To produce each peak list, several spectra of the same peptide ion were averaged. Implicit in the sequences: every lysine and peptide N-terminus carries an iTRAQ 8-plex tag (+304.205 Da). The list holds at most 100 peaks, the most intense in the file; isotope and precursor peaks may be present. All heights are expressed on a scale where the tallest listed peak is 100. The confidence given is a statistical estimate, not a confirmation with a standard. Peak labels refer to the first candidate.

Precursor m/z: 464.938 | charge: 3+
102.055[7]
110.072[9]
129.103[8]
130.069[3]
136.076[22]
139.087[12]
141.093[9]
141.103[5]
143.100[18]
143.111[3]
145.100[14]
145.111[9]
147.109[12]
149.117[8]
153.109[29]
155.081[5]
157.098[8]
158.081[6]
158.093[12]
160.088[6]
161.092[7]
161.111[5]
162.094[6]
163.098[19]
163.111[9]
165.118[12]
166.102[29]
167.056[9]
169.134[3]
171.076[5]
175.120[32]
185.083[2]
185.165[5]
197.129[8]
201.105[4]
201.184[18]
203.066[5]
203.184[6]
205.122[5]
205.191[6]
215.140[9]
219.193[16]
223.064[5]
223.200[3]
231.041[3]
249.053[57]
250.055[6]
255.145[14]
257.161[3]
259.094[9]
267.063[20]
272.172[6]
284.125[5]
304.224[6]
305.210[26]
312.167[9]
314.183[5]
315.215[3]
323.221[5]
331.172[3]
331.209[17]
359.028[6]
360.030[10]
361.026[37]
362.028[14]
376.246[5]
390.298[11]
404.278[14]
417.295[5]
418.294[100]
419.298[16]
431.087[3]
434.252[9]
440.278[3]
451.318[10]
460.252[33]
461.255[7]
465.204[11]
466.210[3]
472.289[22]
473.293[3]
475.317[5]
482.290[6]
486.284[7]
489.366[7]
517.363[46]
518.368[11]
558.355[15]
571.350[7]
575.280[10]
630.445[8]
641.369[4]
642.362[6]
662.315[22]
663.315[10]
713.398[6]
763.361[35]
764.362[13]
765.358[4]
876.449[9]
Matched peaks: 418.294 (b1) | 517.363 (b2) | 763.361 (y7) | 460.252 (y4) | 175.120 (y1) | 305.210 (tag ion) | 662.315 (y6) | 331.209 (y3) | 419.298 (b1 iso1) | 764.362 (y7 iso1) | 158.093 (y1-NH3) | 518.368 (b2 iso1) | 390.298 (a1) | 575.280 (y5) | 663.315 (y6 iso1) | 876.449 (y8) | 630.445 (b3) | 461.255 (y4 iso1) | 102.055 (immonium E) | 489.366 (a2) | 314.183 (y3-NH3) | 765.358 (y7 iso2) | 257.161 (y2-NH3)
Best match: LVITSDEGVR
Estimated confidence: 0.99
Elemental formula: C53[13C]7H105N16[15N]O20 | Matched intensity: 38% | Cleavages seen: 8 of 9 | Species: Escherichia coli | Residues the ladder does not order: G8-V9

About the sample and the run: The sample is from Escherichia coli. Fragment ions were generated by HCD.